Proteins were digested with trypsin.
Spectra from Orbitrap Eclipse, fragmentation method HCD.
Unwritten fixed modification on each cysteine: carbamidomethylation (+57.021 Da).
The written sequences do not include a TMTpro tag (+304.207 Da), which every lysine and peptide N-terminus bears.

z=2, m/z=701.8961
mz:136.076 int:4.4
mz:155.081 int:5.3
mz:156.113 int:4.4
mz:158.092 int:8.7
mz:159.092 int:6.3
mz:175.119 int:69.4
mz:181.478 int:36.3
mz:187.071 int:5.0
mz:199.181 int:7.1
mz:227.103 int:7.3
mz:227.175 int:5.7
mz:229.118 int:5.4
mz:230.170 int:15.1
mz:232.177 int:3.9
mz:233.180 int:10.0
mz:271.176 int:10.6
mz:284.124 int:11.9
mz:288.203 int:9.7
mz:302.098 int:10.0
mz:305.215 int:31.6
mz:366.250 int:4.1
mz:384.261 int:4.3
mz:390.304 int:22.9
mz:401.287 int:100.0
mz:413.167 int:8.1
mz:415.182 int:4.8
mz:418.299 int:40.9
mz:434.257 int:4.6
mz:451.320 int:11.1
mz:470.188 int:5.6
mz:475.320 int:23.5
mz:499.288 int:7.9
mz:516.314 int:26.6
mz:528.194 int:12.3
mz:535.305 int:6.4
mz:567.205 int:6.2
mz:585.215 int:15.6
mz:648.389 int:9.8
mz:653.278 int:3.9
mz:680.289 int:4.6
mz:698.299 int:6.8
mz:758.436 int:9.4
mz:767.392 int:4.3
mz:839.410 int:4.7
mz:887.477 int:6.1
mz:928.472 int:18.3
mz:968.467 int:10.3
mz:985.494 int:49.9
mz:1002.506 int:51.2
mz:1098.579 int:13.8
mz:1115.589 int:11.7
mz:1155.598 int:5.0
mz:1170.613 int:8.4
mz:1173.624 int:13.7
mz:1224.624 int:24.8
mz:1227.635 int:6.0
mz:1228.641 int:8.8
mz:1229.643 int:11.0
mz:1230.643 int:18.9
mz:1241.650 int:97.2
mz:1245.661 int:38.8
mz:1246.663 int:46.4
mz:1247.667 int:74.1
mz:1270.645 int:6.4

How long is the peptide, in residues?
Its length is 10 residues.

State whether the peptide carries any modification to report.
Nope.

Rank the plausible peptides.
LGPEGEDLIR (high)

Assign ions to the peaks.
ion	m/z
internal GP	155.081
y1-NH3	158.092
y1	175.119
internal EG	187.071
internal LI-CO	199.181
internal PE	227.103
internal LI	227.175
internal DL	229.118
y2-NH3	271.176
internal GPE	284.124
y2	288.203
internal GED	302.098
tag ion	305.215
y3-NH3	384.261
a1	390.304
y3	401.287
internal PEGE	413.167
internal GEDL	415.182
b1	418.299
b2	475.320
y4-NH3	499.288
y4	516.314
internal PEGED	528.194
b5	758.436
b6	887.477
y8	928.472
y9-NH3	968.467
y9	985.494
b7	1002.506
b8	1115.589

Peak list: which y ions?
y1, y2, y3, y4, y8 and y9.

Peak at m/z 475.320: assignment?
m/z 475.320 is b2: the first 2 residues (LG), charge 1+.

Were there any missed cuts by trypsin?
Zero.

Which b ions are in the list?
b1, b2, b5, b6, b7 and b8.